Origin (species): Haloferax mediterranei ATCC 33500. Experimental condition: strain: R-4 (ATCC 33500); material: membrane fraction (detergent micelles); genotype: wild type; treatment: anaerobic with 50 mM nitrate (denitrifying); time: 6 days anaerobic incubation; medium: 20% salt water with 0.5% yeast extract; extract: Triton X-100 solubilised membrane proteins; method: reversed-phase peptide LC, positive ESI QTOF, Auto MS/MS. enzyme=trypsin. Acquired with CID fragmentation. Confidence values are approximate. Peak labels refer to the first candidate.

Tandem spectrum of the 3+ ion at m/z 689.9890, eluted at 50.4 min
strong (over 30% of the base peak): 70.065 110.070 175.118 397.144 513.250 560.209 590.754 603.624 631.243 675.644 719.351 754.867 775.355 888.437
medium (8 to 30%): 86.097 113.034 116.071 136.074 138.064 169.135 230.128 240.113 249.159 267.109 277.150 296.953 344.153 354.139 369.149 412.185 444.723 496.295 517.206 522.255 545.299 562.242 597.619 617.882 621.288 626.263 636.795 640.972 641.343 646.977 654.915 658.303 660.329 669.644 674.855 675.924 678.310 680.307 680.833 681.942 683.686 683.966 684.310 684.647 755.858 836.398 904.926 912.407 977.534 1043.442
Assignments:
70.065,imm(P)
86.097,imm(L/I)
110.070,imm(H)
136.074,imm(Y)
175.118,y1
267.109,int EH
354.139,int SEH
369.149,a3
397.144,b3
444.723,y8++
513.250,y9++
545.299,y5
560.209,b4
590.754,b10++
603.624,y16+++
621.288,y11++
631.243,b5
660.329,y6
684.310,precursor-NH3+++
684.647,precursor-NH3+++ isotope
719.351,y13++
754.867,y14++
775.355,y7
836.398,y15++
888.437,y8
904.926,y16++
1043.442,b9
Best hit: [+43.0058]-SEHYAPVSEHLDDVEAAR (80%); or something else (20%)
Measured neutral mass: 2066.945 Da